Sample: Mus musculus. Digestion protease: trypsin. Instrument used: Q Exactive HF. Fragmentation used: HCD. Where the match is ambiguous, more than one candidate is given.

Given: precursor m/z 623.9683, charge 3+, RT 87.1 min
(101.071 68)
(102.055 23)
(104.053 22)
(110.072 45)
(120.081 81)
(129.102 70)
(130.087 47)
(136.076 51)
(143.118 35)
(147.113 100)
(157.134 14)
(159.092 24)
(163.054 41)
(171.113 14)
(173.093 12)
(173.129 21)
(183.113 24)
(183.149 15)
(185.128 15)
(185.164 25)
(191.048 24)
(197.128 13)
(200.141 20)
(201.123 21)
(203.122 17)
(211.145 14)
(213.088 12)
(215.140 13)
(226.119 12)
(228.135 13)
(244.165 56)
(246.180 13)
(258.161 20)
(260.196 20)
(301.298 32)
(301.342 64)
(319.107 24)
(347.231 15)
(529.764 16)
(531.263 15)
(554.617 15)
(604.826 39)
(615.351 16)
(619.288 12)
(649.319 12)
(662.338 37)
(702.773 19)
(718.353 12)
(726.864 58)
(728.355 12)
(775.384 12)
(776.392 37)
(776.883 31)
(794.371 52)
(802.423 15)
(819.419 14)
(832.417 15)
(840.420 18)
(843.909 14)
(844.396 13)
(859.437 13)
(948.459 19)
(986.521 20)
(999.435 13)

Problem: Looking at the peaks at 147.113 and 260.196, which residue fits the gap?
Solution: Measured gap 113.083 versus residue mass 113.084: a match to leucine or isoleucine (L/I).

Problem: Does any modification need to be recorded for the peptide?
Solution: Yes. To report: deamidation on N6.

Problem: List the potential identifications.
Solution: SCQVEN(deam)GRVIACFDSLK
Confidence: high, 98%
Competing matches: nothing close

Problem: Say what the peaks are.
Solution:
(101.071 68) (immonium Q)
(102.055 23) (immonium E)
(104.053 22) (unknown)
(110.072 45) (unknown)
(120.081 81) (immonium F)
(129.102 70) (y1-18)
(130.087 47) (y1-17)
(136.076 51) (unknown)
(143.118 35) (unknown)
(147.113 100) (y1)
(157.134 14) (unknown)
(159.092 24) (unknown)
(163.054 41) (a2)
(171.113 14) (unknown)
(173.093 12) (unknown)
(173.129 21) (unknown)
(183.113 24) (unknown)
(183.149 15) (unknown)
(185.128 15) (unknown)
(185.164 25) (unknown)
(191.048 24) (b2)
(197.128 13) (unknown)
(200.141 20) (unknown)
(201.123 21) (unknown)
(203.122 17) (unknown)
(211.145 14) (unknown)
(213.088 12) (unknown)
(215.140 13) (unknown)
(226.119 12) (unknown)
(228.135 13) (unknown)
(244.165 56) (unknown)
(246.180 13) (unknown)
(258.161 20) (unknown)
(260.196 20) (y2)
(301.298 32) (unknown)
(301.342 64) (unknown)
(319.107 24) (b3)
(347.231 15) (y3)
(529.764 16) (unknown)
(531.263 15) (unknown)
(554.617 15) (unknown)
(604.826 39) (y11^2)
(615.351 16) (unknown)
(619.288 12) (unknown)
(649.319 12) (unknown)
(662.338 37) (y12^2)
(702.773 19) (unknown)
(718.353 12) (y13-17^2)
(726.864 58) (y13^2)
(728.355 12) (unknown)
(775.384 12) (unknown)
(776.392 37) (y14^2)
(776.883 31) (unknown)
(794.371 52) (unknown)
(802.423 15) (unknown)
(819.419 14) (unknown)
(832.417 15) (unknown)
(840.420 18) (y15^2)
(843.909 14) (unknown)
(844.396 13) (unknown)
(859.437 13) (unknown)
(948.459 19) (unknown)
(986.521 20) (unknown)
(999.435 13) (unknown)

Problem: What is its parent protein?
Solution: Muscleblind-like protein 1 (Mbnl1, Q9JKP5), residues 42 to 58 (other genes whose proteins hold it: 1).